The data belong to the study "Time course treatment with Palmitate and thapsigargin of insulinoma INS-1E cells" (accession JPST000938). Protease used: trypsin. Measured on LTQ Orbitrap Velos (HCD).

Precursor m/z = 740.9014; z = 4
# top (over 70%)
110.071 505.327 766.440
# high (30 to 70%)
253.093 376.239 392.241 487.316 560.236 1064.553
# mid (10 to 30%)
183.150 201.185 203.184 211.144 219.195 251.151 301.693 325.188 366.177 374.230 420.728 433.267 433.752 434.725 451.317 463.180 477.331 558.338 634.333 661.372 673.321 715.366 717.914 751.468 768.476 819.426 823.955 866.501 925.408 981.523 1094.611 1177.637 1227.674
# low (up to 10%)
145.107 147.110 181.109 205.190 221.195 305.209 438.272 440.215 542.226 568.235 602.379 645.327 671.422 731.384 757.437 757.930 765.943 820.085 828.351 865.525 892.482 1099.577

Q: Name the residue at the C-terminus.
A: That is lysine (K).

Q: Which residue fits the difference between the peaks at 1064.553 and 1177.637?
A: That is a gap of 113.084, so it matches leucine or isoleucine (L/I) (residue mass 113.084).

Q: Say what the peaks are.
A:
- 451.32: y1 +K[+304.2054]
- 751.47: y4 +SGR
- 376.24: y4^2
- 866.50: y5 +D
- 433.75: y5^2
- 981.52: y6 +D
- 1094.61: y7 +L
- 661.37: y9^2 +NI
- 717.91: y10^2 +L
- 766.44: y11^2 +P
- 823.96: y12^2 +D
- 892.48: y13^2 +H
- 819.43: y19^3
- 392.24: b1 +[+304.2054]-S
- 505.33: b2 +L
- 602.38: b3 +P
- 1064.55: b7
- 1177.64: b8 +I
- 715.37: b10^2 +HD
- 757.44: y11-H2O^2
- 757.93: y11-NH3^2
- 487.32: b2-H2O
- 477.33: a2
- 183.15: LP-CO internal
- 211.14: LP internal
- 251.15: IH internal
- 253.09: HD internal
- 325.19: PLN internal
- 366.18: DIH internal
- 438.27: PLNI internal
- 440.22: DPLN internal
- 463.18: PYSD internal
- 560.24: PPYSD internal
- 673.32: PPYSDI internal
- 110.07: imm(H)
- 305.21: tag ion

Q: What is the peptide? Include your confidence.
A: [+304.2054]-SLPPYSDIHDPLNILDDSGRK[+304.2054]
Confidence: 99%
Could also be: nothing close